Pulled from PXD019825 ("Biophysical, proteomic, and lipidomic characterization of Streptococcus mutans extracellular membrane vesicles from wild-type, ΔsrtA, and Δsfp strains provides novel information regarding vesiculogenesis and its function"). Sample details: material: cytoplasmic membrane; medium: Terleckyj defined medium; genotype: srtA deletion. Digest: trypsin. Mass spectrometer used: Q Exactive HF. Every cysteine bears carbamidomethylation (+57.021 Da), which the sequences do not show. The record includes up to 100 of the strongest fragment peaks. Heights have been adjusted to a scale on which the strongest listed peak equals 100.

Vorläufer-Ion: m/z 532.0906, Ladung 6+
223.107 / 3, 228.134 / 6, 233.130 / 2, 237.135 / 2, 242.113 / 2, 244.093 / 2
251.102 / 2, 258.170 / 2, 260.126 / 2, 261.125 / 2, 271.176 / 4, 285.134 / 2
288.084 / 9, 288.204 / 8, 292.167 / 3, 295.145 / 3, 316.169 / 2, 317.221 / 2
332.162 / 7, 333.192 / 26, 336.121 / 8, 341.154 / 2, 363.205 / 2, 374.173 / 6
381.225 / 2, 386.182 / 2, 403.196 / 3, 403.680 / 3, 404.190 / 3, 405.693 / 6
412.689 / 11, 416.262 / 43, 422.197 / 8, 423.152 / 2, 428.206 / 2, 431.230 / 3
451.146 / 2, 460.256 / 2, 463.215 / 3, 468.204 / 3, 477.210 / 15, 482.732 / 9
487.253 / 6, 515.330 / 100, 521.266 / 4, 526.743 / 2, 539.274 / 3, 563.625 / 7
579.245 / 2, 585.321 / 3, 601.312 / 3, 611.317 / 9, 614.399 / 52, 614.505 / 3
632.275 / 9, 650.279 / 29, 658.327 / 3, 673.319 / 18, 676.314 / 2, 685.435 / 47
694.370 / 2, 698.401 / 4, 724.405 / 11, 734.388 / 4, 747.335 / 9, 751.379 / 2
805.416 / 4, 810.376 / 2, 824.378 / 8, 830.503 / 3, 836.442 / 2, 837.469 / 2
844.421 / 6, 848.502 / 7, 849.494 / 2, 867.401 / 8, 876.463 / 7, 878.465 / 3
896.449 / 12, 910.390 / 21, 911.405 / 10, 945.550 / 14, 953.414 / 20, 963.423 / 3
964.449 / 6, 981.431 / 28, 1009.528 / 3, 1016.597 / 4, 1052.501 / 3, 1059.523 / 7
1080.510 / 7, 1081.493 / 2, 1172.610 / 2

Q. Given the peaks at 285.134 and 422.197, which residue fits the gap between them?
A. For a gap of 137.063, the match is histidine (H), with residue mass 137.059.

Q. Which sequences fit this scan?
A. FHHVSTDEVYGDLPLREDLPGHGEGPGEK
P(correct): 0.99
Also possible: n/a

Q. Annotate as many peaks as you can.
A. int. GEG (244.093), b2 (285.134), int. YGD (336.121), b7-H2O 2+ (403.680), b3-H2O (404.190), y8 2+ (405.693), b7 2+ (412.689), b3 (422.197), b8-H2O 2+ (468.204), b8 2+ (477.210), y10 2+ (482.732), y5 (487.253), b4 (521.266), b9 2+ (526.743), y11 2+ (539.274), int. PLRED (611.317), y19 3+ (658.327), y7 (673.319), int. PLREDL (724.405), y8 (810.376), b7 (824.378), y16 2+ (844.421), y9 (867.401), b8 (953.414), y10 (964.449), y11-H2O (1059.523)

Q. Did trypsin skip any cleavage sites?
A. n = 1; after R16.

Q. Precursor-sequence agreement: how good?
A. Compared with the calculated m/z (532.0907), the error amounts to -0.2 ppm.